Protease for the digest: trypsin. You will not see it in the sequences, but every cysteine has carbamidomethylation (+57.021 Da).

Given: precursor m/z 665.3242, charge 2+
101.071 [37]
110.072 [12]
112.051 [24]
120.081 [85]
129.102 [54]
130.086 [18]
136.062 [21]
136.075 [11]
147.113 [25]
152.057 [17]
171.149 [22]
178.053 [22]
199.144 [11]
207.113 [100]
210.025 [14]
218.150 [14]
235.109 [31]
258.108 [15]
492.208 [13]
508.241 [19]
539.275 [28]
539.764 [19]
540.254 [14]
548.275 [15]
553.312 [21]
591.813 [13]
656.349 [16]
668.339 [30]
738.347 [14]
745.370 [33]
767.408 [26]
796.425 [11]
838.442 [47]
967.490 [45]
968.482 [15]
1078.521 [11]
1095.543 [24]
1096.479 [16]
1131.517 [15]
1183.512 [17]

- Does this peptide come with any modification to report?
  No.

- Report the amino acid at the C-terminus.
  Lysine (K)

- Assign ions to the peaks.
  207.113: a2, 120.081: immonium F, 129.102: y1-H2O, 838.442: y7, 967.490: y8, 101.071: immonium Q, 235.109: b2, 668.339: y5, 539.275: y9-H2O²⁺, 767.408: y6, 147.113: y1, 1095.543: y9, 553.312: y4, 539.764: y9-NH3²⁺, 130.086: y1-NH3, 548.275: y9²⁺, 258.108: int QE, 492.208: b4, 136.075: immonium Y, 1078.521: y9-NH3

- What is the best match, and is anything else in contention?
  * SFQEAVDSYRK, probability 0.99

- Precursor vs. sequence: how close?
  The error is -1.7 ppm relative to the theoretical m/z of 665.3253.

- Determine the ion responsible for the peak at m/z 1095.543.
  At m/z 1095.543: y9, corresponding to the last 9 residues (QEAVDSYRK), charge 1+.